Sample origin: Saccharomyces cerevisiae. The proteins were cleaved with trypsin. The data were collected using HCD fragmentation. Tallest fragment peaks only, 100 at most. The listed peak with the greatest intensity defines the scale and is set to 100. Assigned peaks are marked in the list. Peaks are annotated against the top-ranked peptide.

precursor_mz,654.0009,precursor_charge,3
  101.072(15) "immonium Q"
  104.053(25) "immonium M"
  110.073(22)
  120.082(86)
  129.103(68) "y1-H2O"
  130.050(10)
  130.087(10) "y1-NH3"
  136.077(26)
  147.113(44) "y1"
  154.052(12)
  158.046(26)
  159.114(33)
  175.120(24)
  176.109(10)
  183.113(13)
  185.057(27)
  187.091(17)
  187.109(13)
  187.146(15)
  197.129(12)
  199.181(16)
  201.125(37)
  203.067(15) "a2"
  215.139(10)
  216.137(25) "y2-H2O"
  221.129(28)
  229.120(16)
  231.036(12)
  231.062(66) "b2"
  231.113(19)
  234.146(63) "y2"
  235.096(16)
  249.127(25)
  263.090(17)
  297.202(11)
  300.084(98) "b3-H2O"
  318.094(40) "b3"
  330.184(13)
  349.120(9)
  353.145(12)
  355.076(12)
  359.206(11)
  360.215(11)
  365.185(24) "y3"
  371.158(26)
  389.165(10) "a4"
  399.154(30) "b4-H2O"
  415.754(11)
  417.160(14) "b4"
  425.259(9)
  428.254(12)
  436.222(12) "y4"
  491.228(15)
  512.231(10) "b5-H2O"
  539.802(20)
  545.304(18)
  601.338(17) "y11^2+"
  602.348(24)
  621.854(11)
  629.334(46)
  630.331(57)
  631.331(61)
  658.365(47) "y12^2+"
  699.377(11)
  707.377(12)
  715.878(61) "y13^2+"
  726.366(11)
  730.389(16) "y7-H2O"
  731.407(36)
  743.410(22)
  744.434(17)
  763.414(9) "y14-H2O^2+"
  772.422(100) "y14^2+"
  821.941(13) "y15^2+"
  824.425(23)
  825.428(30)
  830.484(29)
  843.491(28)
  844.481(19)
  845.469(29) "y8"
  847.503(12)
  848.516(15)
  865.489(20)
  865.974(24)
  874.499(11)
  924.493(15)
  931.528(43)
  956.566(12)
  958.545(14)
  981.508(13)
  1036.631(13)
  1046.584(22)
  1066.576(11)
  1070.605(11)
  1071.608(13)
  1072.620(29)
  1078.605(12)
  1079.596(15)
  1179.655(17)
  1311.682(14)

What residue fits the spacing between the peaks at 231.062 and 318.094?
The gap is 87.032, which matches serine (S), residue mass 87.032.

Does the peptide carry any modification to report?
Yes, modified as follows: deamidation on N1.

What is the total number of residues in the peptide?
Length: 18 residues.

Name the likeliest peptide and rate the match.
N(deam)DSVLDNLSRPQLAAMSK, 0.99

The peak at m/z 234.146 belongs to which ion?
mz=234.146; ion=y2; description=the last 2 residues (SK), charge 1+

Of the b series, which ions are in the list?
b2, b3 and b4.

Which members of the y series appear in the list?
y1, y2, y3, y4, y8, y11, y12, y13, y14 and y15.